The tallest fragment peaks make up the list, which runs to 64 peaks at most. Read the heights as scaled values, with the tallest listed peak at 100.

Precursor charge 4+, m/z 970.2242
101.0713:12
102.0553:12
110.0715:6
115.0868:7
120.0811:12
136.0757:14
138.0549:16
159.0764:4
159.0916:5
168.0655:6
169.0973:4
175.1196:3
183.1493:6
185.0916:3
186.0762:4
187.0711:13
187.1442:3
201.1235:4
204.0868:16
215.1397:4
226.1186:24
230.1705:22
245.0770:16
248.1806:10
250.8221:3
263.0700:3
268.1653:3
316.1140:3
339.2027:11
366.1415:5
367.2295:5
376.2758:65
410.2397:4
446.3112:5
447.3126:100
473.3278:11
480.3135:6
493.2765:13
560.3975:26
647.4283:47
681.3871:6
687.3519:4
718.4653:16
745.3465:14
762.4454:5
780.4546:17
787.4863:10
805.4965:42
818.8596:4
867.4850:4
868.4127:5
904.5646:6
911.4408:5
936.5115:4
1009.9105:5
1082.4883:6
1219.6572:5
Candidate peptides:
#1 [TMT6plex]-HLSNVSS[Phospho]TGS[Phospho]IDM[Oxidation]VDSPQLATLADEVSASLAK[TMT6plex]	tentative, 45%
#2 [TMT6plex]-HLSNVSS[Phospho]T[Phospho]GSIDM[Oxidation]VDSPQLATLADEVSASLAK[TMT6plex]	doubtful, 25%
#3 [TMT6plex]-HLSNVSST[Phospho]GS[Phospho]IDM[Oxidation]VDSPQLATLADEVSASLAK[TMT6plex]	doubtful, 15%
#4 other	doubtful, 15%
The site of the modification is ambiguous.
Protein: Microtubule-associated protein tau (Mapt, P10637); Residues: 699-730; Species: Mus musculus
Marked peaks (top candidate):
y1 376.2758
y2 447.3126
y3 560.3975
y4 647.4283
y5 718.4653
y6 805.4965
y7 904.5646
b1 367.2295
b2 480.3135
b4 681.3871
b5 780.4546
b6 867.4850
y6-H2O 787.4863
b5-H2O 762.4454
b7-H3PO4 936.5115
b12-H3PO4^2 745.3465
b13-H3PO4^2 818.8596
b16-NH3^2 1009.9105
internal TG 159.0764
internal SP 185.0916
internal AD 187.0711
internal TL-CO 187.1442
internal LS 201.1235
internal TL 215.1397
internal PQ 226.1186
internal DE 245.0770
internal DM[Oxidation] 263.0700
internal ADE 316.1140
internal PQL 339.2027
internal PQLA 410.2397
imm(Q) 101.0713
imm(E) 102.0553
imm(H) 110.0715
tag ion 230.1705

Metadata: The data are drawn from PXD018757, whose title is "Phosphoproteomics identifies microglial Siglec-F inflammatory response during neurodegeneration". The origin of the sample is Mus musculus. Conditions of this sample: method: TMT labelled, phosphopeptide enrichment, LC-MS/MS. The peptides come from proteins digested with trypsin. Dissociation method: HCD.